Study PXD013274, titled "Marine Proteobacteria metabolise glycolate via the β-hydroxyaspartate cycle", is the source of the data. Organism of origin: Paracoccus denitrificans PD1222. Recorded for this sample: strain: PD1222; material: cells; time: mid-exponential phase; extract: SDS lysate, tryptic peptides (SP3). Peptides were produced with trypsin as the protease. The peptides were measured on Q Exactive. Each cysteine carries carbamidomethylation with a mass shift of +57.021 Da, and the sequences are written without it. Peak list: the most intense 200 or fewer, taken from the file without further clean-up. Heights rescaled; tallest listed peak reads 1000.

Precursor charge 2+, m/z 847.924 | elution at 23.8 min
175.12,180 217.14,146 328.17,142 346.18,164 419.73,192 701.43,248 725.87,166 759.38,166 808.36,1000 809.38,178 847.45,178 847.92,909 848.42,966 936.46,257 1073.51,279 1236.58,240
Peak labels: 175.12 [y1 +R]; 808.36 [y7]; 936.46 [y8 +K]; 1073.51 [y9 +H]; 1236.58 [y10 +Y]; 725.87 [y12 2+ +TI]; 346.18 [b3 +MIT]; 759.38 [b6 +IYH]; 328.17 [b3-H2O]; 217.14 [a2]; 847.92 [prec 2+]; 848.42 [prec 2+ isotope]
Best candidate: MITIYHKPTCSTSR
Estimated confidence: 99%
Bond coverage: 7 of 13
Taxon: Paracoccus denitrificans